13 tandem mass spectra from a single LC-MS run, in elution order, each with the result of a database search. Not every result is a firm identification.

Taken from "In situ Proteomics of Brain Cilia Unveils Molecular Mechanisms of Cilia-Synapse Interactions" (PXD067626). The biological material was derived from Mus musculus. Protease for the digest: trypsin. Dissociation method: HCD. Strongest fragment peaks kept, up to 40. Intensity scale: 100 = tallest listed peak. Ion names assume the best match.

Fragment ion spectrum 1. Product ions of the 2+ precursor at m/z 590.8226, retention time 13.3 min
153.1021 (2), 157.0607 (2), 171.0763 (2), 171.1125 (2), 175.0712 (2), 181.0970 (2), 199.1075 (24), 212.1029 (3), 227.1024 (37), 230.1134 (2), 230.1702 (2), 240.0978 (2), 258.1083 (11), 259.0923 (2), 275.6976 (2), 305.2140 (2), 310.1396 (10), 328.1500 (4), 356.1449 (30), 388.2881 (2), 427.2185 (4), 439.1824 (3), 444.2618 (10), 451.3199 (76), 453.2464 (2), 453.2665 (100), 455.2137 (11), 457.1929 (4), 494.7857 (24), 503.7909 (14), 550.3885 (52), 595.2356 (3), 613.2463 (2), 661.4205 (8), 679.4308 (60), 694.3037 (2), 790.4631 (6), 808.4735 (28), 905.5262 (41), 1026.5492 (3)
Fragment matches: 451.3199 y1 +K(+304.21), 550.3885 y2 +V, 679.4308 y3 +E, 808.4735 y4 +E, 905.5262 y5 +P, 453.2665 y5^2, 503.7909 y6^2 +T, 175.0712 b2 +SS, 661.4205 y3-H2O, 790.4631 y4-H2O, 444.2618 y5-H2O^2, 494.7857 y6-H2O^2, 157.0607 b2-H2O, 258.1083 b3-H2O, 613.2463 b6-H2O, 171.1125 internal TP-CO, 181.0970 internal TP-H2O, 199.1075 internal TP, 227.1024 internal PE, 259.0923 internal EE, 310.1396 internal TPE-H2O, 328.1500 internal TPE, 356.1449 internal PEE, 455.2137 internal PEEV, 457.1929 internal TPEE, 305.2140 intact tag
Top hit: SSTPEEVK(+304.21) (very strong, 99%)
Share of listed intensity explained: 95%
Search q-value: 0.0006
Protein match: Cofilin-1 (Cfl1, P18760)
Observed mass: 1179.631 Da

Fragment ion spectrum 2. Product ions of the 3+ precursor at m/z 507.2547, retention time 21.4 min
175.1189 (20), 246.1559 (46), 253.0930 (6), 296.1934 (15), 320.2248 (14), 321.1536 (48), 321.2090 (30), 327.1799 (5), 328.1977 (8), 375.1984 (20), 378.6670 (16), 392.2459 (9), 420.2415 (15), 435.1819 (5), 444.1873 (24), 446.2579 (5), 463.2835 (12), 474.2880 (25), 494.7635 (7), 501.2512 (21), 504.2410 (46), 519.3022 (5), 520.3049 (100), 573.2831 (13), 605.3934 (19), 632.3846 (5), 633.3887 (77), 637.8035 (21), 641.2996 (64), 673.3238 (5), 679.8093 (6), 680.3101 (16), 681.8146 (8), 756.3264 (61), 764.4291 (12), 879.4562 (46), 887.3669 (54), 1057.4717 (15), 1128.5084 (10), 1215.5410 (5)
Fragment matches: 175.1189 y1 +R, 246.1559 y2 +A, 375.1984 y3 +E, 504.2410 y4 +E, 641.2996 y5 +H, 321.1536 y5^2, 756.3264 y6 +D, 378.6670 y6^2, 887.3669 y7 +M, 444.1873 y7^2, 1057.4717 y9 +GI, 1128.5084 y10 +A, 392.2459 b1 +(+304.21)-S, 463.2835 b2 +A, 520.3049 b3 +G, 633.3887 b4 +I, 764.4291 b5 +M, 879.4562 b6 +D, 573.2831 b8^2 +HE, 637.8035 b9^2 +E, 673.3238 b10^2 +A, 435.1819 y7-H2O^2, 605.3934 a4, 501.2512 p-H2O^3, 253.0930 internal DH
Top hit: (+304.21)-SAGIMDHEEAR (very strong, 99%)
Share of listed intensity explained: 82%
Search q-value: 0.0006
Protein match: Small ribosomal subunit protein uS8 (Rps15a, P62245)
Observed mass: 1518.742 Da

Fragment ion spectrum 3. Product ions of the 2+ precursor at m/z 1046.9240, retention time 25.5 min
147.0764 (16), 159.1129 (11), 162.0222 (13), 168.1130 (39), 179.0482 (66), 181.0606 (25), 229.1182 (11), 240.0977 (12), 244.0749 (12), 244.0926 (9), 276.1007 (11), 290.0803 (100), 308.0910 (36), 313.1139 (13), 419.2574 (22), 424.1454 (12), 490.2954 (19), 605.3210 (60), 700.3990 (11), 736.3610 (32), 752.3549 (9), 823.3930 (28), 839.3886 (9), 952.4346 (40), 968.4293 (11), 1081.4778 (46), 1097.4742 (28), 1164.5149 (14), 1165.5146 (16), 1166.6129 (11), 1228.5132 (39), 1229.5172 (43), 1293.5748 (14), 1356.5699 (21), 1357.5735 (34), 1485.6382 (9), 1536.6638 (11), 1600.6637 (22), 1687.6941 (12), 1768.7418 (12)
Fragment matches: 179.0482 y1 +C(+57.02), 308.0910 y2 +E, 419.2574 b1 +(+304.21)-N, 490.2954 b2 +A, 605.3210 b3 +D, 736.3610 b4 +M, 823.3930 b5 +S, 952.4346 b6 +E, 1081.4778 b7 +E, 1228.5132 b8 +M(+15.99), 1356.5699 b9 +Q, 290.0803 y2-H2O, 1164.5149 b8-CH4SO, 1768.7418 b13-NH3, 229.1182 internal VE, 244.0926 internal QD, 276.1007 internal M(+15.99)Q, 1165.5146 b8-CH4SO 13C, 1229.5172 b8 13C, 1357.5735 b9 13C
Top hit: (+304.21)-NADMSEEM(+15.99)QQDSVEC(+57.02) (strong, 90%) / (+304.21)-NADM(+15.99)SEEMQQDSVEC(+57.02) (very weak, 10%)
The doubt is over which residue is modified.
Share of listed intensity explained: 69%
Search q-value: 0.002
Protein match: Dynein light chain 1, cytoplasmic (Dynll1, P63168)
Observed mass: 2091.833 Da

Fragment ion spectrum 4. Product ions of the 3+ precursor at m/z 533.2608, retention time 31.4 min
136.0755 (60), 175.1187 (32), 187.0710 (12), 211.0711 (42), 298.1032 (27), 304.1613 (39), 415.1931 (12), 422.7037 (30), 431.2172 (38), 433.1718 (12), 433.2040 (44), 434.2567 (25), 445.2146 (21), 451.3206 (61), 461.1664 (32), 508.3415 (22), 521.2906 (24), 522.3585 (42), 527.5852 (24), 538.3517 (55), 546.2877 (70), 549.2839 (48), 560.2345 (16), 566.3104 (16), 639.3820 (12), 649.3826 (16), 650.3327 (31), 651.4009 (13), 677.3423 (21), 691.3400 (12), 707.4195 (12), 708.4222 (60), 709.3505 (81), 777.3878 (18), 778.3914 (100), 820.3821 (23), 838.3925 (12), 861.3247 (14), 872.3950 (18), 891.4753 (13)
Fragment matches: 175.1187 y1 +R, 304.1613 y2 +E, 433.2040 y3 +E, 546.2877 y4 +L, 709.3505 y5 +Y, 838.3925 y6 +E, 434.2567 b1 +(+304.21)-E, 549.2839 b2 +D, 677.3423 b3 +Q, 415.1931 y3-H2O, 691.3400 y5-H2O, 820.3821 y6-H2O, 872.3950 b5-NH3, 521.2906 a2, 527.5852 p-NH3^3, 136.0755 immonium Y
Top hit: (+304.21)-EDQT(-18.01)EYLEER (weak, 45%) / (+304.21)-EDQTE(-18.01)YLEER (weak, 40%)
The doubt is over which residue is modified.
Observed mass: 1596.761 Da

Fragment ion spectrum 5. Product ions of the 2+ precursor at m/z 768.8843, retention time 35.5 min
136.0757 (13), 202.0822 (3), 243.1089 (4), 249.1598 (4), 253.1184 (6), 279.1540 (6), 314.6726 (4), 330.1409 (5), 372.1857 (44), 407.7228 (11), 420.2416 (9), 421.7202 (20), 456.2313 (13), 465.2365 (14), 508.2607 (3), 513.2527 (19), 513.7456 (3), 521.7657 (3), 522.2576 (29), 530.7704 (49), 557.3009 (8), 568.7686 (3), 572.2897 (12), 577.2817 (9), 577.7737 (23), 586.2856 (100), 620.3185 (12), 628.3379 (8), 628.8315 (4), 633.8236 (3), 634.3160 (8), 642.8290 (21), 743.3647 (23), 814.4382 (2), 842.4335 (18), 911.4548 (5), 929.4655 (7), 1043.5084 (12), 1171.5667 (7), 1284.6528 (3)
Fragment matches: 253.1184 y2 +YA, 420.2416 b1 +(+304.21)-D, 557.3009 b2 +H, 628.3379 b3 +A, 743.3647 b4 +D, 842.4335 b5 +V, 421.7202 b5^2, 929.4655 b6 +S, 465.2365 b6^2, 1043.5084 b7 +N, 522.2576 b7^2, 1171.5667 b8 +Q, 586.2856 b8^2, 1284.6528 b9 +L, 642.8290 b9^2, 911.4548 b6-H2O, 456.2313 b6-H2O^2, 513.2527 b7-H2O^2, 513.7456 b7-NH3^2, 577.2817 b8-H2O^2, 577.7737 b8-NH3^2, 633.8236 b9-H2O^2, 634.3160 b9-NH3^2, 814.4382 a5, 202.0822 internal SN, 243.1089 internal NQ, 330.1409 internal SNQ, 136.0757 immonium Y
Top hit: (+304.21)-DHADVSNQLYA (very strong, 99%)
Share of listed intensity explained: 72%
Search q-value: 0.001
Protein match: V-type proton ATPase subunit B, brain isoform (Atp6v1b2, P62814)
Observed mass: 1535.754 Da

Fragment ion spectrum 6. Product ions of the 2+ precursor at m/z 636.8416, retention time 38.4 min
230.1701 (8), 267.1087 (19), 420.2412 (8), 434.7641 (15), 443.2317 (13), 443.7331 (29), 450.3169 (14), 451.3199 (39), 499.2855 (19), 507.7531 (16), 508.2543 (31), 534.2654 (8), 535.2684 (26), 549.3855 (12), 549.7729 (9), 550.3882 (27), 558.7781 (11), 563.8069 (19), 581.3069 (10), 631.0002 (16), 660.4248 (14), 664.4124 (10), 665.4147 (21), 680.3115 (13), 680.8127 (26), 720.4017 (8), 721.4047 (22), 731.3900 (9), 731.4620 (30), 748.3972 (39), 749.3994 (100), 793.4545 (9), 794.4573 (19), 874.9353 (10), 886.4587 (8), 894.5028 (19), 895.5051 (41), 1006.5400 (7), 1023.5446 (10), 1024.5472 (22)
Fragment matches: 660.4248 b3 +(+304.21)-LLE, 731.4620 b4 +A, 434.7641 b5^2 +H, 499.2855 b6^2 +E, 563.8069 b7^2 +E
Top hit: (+304.21)-LLEAHEEQ (weak, 60%) / anything else (weak, 40%)
Observed mass: 1271.669 Da

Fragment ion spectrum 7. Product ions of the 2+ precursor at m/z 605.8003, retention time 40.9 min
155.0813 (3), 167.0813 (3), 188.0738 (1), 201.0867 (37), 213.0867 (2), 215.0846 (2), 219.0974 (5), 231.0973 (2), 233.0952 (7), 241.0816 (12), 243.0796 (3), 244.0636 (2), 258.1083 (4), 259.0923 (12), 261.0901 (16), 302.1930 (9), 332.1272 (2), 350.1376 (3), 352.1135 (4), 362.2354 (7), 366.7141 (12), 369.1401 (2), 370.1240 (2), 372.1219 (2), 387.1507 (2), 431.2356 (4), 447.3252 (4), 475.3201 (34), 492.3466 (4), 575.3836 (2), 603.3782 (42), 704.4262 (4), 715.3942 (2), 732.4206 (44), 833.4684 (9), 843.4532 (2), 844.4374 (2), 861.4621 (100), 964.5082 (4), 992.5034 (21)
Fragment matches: 219.0974 y2 +EA, 350.1376 y3 +M, 362.2354 b1 +(+304.21)-G, 475.3201 b2 +I, 603.3782 b3 +Q, 732.4206 b4 +E, 861.4621 b5 +E, 992.5034 b6 +M, 201.0867 y2-H2O, 332.1272 y3-H2O, 715.3942 b4-NH3, 843.4532 b5-H2O, 844.4374 b5-NH3, 447.3252 a2, 575.3836 a3, 704.4262 a4, 833.4684 a5, 964.5082 a6, 231.0973 internal EE-CO, 233.0952 internal EM-CO, 241.0816 internal EE-H2O, 243.0796 internal EM-H2O, 258.1083 internal QE, 259.0923 internal EE, 261.0901 internal EM, 369.1401 internal QEE-H2O, 387.1507 internal QEE
Top hit: (+304.21)-GIQEEMEA (very strong, 99%)
Share of listed intensity explained: 89%
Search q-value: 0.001
Protein match: Dihydropyrimidinase-related protein 2 (Dpysl2, O08553)
Observed mass: 1209.586 Da

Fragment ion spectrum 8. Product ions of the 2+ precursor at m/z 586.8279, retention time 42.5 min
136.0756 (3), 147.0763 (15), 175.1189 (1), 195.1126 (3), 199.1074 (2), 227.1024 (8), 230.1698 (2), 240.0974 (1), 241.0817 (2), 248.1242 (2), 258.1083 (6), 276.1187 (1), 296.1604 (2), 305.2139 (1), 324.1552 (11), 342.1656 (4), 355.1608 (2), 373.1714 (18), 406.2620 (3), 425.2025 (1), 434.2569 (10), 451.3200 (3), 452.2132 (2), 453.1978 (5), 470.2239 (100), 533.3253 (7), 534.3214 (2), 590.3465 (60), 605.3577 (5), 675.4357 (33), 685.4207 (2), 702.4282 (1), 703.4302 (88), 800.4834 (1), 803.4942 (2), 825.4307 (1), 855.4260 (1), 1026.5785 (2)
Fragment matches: 147.0763 y1 +Q, 276.1187 y2 +E, 373.1714 y3 +P, 470.2239 y4 +P, 434.2569 b1 +(+304.21)-E, 533.3253 b2 +V, 590.3465 b3 +G, 703.4302 b4 +I, 800.4834 b5 +P, 1026.5785 b7 +PE, 258.1083 y2-H2O, 355.1608 y3-H2O, 452.2132 y4-H2O, 453.1978 y4-NH3, 685.4207 b4-H2O, 406.2620 a1, 675.4357 a4, 195.1126 internal PP, 199.1074 internal PE-CO, 227.1024 internal PE, 324.1552 internal PPE, 305.2139 intact tag
Top hit: (+304.21)-EVGIPPEQ (very strong, 99%)
Share of listed intensity explained: 92%
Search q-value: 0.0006
Observed mass: 1171.641 Da

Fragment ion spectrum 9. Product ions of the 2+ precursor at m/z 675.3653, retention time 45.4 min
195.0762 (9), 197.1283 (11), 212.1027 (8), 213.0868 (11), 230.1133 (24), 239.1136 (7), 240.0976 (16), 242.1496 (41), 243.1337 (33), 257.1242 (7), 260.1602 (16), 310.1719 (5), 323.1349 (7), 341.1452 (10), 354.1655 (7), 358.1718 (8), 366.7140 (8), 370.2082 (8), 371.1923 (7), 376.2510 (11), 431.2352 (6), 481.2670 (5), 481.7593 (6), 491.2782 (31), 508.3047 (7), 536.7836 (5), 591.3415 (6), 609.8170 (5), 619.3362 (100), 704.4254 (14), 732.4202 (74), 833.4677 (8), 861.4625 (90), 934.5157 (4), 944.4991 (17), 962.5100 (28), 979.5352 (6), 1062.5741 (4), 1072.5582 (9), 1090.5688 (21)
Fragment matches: 260.1602 y2 +QL, 376.2510 b1 +(+304.21)-A, 491.2782 b2 +D, 619.3362 b3 +Q, 732.4202 b4 +I, 861.4625 b5 +E, 962.5100 b6 +T, 1090.5688 b7 +Q, 242.1496 y2-H2O, 243.1337 y2-NH3, 370.2082 y3-H2O, 371.1923 y3-NH3, 944.4991 b6-H2O, 1072.5582 b7-H2O, 591.3415 a3, 704.4254 a4, 833.4677 a5, 934.5157 a6, 1062.5741 a7, 212.1027 internal TQ-H2O, 230.1133 internal TQ, 257.1242 internal QQ, 358.1718 internal TQQ
Top hit: (+304.21)-ADQIETQQL (very strong, 99%)
Share of listed intensity explained: 81%
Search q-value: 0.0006
Observed mass: 1348.716 Da

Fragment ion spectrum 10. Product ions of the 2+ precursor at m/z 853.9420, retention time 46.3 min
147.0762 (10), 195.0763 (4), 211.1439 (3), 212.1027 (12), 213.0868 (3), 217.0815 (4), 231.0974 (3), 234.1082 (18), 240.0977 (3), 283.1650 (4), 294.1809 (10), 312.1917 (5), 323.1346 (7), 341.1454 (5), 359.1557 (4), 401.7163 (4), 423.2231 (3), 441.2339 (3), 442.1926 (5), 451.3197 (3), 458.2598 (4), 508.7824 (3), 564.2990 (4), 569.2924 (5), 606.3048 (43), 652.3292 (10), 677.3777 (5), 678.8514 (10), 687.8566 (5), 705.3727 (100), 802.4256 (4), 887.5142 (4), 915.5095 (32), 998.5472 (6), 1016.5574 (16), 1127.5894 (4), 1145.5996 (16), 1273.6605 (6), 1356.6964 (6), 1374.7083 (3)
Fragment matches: 147.0762 y1 +Q, 234.1082 y2 +S, 606.3048 b3 +(+304.21)-GED, 705.3727 b4 +V, 802.4256 b5 +P, 915.5095 b6 +L, 1016.5574 b7 +T, 1145.5996 b8 +E, 1273.6605 b9 +Q, 1374.7083 b10 +T, 217.0815 y2-NH3, 998.5472 b7-H2O, 1127.5894 b8-H2O, 1356.6964 b10-H2O, 677.3777 a4, 887.5142 a6, 211.1439 internal PL, 213.0868 internal TE-H2O, 231.0974 internal TE, 294.1809 internal PLT-H2O, 312.1917 internal PLT, 341.1454 internal TEQ-H2O, 359.1557 internal TEQ, 441.2339 internal PLTE, 569.2924 internal PLTEQ
Top hit: (+304.21)-GEDVPLTEQTVSQ (very strong, 99%)
Share of listed intensity explained: 80%
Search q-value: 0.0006
Protein match: Coatomer subunit zeta-1 (Copz1, P61924)
Observed mass: 1705.869 Da

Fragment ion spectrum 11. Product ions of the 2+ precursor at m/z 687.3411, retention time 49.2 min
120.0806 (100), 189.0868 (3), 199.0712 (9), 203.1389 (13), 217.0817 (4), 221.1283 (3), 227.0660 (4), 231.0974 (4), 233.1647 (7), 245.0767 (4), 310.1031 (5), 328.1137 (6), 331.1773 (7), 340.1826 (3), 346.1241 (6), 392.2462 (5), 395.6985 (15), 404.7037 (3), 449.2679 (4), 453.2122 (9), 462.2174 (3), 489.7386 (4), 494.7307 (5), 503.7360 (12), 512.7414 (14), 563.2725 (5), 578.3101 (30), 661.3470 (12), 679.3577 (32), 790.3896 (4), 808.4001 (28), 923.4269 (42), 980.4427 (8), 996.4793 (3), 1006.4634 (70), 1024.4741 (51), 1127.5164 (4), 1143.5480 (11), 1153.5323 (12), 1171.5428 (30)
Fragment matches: 203.1389 y2 +IA, 392.2462 b1 +(+304.21)-S, 449.2679 b2 +G, 578.3101 b3 +E, 679.3577 b4 +T, 808.4001 b5 +E, 923.4269 b6 +D, 1024.4741 b7 +T, 1171.5428 b8 +F, 661.3470 b4-H2O, 790.3896 b5-H2O, 1006.4634 b7-H2O, 1153.5323 b8-H2O, 996.4793 a7, 1143.5480 a8, 189.0868 internal DT-CO, 199.0712 internal DT-H2O, 217.0817 internal DT, 227.0660 internal ED-H2O, 231.0974 internal ET, 245.0767 internal ED, 328.1137 internal TED-H2O, 346.1241 internal TED, 120.0806 immonium F
Top hit: (+304.21)-SGETEDTFIA (very strong, 99%)
Share of listed intensity explained: 82%
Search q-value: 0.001
Observed mass: 1372.668 Da

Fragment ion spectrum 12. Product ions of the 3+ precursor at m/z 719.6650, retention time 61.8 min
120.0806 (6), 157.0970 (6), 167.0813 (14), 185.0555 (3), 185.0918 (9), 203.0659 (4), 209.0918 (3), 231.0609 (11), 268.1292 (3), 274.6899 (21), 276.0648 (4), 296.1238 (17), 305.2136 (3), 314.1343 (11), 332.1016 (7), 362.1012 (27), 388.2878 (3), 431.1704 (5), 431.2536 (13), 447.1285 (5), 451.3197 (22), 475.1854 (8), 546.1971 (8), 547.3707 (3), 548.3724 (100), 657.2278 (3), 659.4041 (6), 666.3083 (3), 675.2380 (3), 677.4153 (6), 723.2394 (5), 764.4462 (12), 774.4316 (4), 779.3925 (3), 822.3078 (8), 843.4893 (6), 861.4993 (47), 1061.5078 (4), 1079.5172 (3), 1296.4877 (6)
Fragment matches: 451.3197 y1 +K(+304.21), 548.3724 y2 +P, 274.6899 y2^2, 677.4153 y3 +E, 764.4462 y4 +S, 861.4993 y5 +P, 431.2536 y5^2, 231.0609 b2 +DD, 362.1012 b3 +M, 475.1854 b4 +I, 1296.4877 b11, 659.4041 y3-H2O, 843.4893 y5-H2O, 203.0659 a2, 157.0970 internal PS-CO, 167.0813 internal PS-H2O, 185.0918 internal PS, 276.0648 internal DC(+57.02), 296.1238 internal PSE-H2O, 314.1343 internal PSE, 332.1016 internal C(+57.02)GN, 431.1704 internal C(+57.02)GNV, 447.1285 internal DC(+57.02)GN, 120.0806 immonium F, 305.2136 intact tag
Top hit: DDMIFEDC(+57.02)GNVPSEPK(+304.21) (very strong, 99%)
Share of listed intensity explained: 86%
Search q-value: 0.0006
Protein match: Sodium/potassium-transporting ATPase subunit beta-1 (Atp1b1, P14094)
Observed mass: 2155.973 Da

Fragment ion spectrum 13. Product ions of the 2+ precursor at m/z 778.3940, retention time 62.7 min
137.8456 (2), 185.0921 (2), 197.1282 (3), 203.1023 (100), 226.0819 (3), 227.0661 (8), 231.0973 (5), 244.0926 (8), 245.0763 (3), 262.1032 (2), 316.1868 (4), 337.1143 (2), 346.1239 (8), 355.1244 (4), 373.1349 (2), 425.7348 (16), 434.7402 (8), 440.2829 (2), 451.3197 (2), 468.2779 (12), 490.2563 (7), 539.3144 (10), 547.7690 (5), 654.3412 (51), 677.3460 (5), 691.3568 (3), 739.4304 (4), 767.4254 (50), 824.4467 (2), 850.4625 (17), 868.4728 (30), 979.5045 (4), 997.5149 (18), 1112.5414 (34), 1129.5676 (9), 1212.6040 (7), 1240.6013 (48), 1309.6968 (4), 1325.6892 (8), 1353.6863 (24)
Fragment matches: 203.1023 y2 +PS, 316.1868 y3 +L, 468.2779 b1 +(+304.21)-Y, 539.3144 b2 +A, 654.3412 b3 +D, 767.4254 b4 +L, 868.4728 b5 +T, 997.5149 b6 +E, 1112.5414 b7 +D, 1240.6013 b8 +Q, 1353.6863 b9 +L, 185.0921 y2-H2O, 850.4625 b5-H2O, 979.5045 b6-H2O, 440.2829 a1, 739.4304 a4, 1212.6040 a8, 1325.6892 a9, 227.0661 internal ED-H2O, 231.0973 internal TE, 244.0926 internal DQ, 245.0763 internal ED, 346.1239 internal TED, 355.1244 internal EDQ-H2O, 373.1349 internal EDQ
Top hit: (+304.21)-YADLTEDQLPS (very strong, 99%)
Share of listed intensity explained: 86%
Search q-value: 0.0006
Protein match: Phosphoglycerate mutase 1 (Pgam1, Q9DBJ1)
Observed mass: 1554.773 Da